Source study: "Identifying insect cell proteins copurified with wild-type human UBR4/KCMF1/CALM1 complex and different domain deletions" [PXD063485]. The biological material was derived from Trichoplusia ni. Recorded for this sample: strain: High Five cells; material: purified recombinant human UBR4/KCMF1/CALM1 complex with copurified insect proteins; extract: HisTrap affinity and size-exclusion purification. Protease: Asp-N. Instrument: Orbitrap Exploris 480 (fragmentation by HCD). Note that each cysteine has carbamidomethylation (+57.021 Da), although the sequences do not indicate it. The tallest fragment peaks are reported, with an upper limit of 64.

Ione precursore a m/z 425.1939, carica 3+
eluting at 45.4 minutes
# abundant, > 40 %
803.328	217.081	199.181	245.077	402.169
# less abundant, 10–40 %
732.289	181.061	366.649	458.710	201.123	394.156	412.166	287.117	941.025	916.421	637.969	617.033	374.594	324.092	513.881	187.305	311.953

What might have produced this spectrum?
DELIACERHM, very strong, 99%

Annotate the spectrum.
217.081 = a2, 245.077 = b2, 287.117 = y2, 366.649 = y5 2+, 402.169 = y6 2+, 458.710 = y7 2+, 732.289 = y5, 803.328 = y6, 916.421 = y7

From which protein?
Protein male-specific lethal-3 (LOC113499638, A0A7E5W5R2), residues 369 to 378.

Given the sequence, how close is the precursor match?
The error is +0.6 ppm relative to the theoretical m/z of 425.1936.